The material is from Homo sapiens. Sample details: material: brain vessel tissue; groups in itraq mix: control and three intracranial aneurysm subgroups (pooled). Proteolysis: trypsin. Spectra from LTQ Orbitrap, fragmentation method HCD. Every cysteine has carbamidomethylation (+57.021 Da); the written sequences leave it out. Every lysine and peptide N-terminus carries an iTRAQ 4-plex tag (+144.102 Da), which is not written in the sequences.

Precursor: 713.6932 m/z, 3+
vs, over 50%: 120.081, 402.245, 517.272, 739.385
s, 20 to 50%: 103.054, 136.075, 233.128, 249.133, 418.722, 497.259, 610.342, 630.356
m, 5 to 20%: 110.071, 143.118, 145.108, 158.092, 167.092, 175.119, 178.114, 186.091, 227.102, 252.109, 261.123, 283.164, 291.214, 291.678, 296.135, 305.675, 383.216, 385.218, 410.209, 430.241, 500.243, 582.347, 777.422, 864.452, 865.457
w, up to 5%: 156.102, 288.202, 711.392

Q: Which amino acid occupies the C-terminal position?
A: Arginine [R].

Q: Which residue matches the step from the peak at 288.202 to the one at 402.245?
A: Measured gap 114.043 versus residue mass 114.043: a match to asparagine (N).

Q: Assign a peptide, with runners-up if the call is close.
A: THNLEPYFESFIN(+0.98)NLR
Confidence: 0.99
Competing matches: -

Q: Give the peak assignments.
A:
110.071	immonium H
120.081	immonium F
136.075	immonium Y
145.108	whole tag
158.092	y1-NH3+
175.119	y1+
227.102	int EP
233.128	int PY-CO
249.133	b3++
252.109	int HN
261.123	int PY
288.202	y2+
305.675	b4++
383.216	b2+
385.218	y3-NH3+
402.245	y3+
410.209	b6-NH3++
418.722	b6++
497.259	b3+
500.243	y4-NH3+
517.272	y4+
582.347	a4+
610.342	b4+
630.356	y5+
711.392	a5+
739.385	b5+
777.422	y6+
864.452	y7+
865.457	y7+ M+1

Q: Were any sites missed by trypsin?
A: Count: 0.

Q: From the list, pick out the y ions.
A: y1, y2, y3, y4, y5, y6 and y7.

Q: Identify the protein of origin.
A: Keratin, type II cytoskeletal 1 (KRT1, P04264), residues 224 to 239.

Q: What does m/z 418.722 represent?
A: m/z 418.722, ion b6++, the first 6 residues (THNLEP), charge 2+.